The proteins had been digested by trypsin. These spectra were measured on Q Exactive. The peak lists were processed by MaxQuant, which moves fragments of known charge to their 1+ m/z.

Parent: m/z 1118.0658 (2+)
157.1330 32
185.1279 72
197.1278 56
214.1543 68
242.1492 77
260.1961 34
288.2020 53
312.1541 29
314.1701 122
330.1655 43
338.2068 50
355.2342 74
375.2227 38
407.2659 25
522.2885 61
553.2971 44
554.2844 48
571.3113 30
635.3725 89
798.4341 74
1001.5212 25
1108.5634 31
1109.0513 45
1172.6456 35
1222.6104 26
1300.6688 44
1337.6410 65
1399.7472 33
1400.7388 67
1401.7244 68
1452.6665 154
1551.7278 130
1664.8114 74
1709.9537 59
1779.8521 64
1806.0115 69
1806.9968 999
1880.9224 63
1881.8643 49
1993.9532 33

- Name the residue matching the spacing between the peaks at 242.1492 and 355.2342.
  The step is 113.0850; leucine or isoleucine (L/I) has residue mass 113.0841 and matches it.

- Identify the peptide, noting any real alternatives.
  QLLTDLVDDNYFYLFDLK
Probability: 0.99

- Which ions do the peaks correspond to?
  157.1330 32 ?
185.1279 72 ?
197.1278 56 ?
214.1543 68 a2
242.1492 77 b2
260.1961 34 y2
288.2020 53 ?
312.1541 29 internal LTD-H2O
314.1701 122 ?
330.1655 43 internal LTD
338.2068 50 b3-NH3
355.2342 74 b3
375.2227 38 y3
407.2659 25 ?
522.2885 61 y4
553.2971 44 b5-H2O
554.2844 48 b5-NH3
571.3113 30 b5
635.3725 89 y5
798.4341 74 y6
1001.5212 25 ?
1108.5634 31 y8
1109.0513 45 p-H2O(2+)
1172.6456 35 ?
1222.6104 26 y9
1300.6688 44 ?
1337.6410 65 y10
1399.7472 33 ?
1400.7388 67 ?
1401.7244 68 ?
1452.6665 154 y11
1551.7278 130 y12
1664.8114 74 y13
1709.9537 59 ?
1779.8521 64 y14
1806.0115 69 ?
1806.9968 999 ?
1880.9224 63 y15
1881.8643 49 ?
1993.9532 33 y16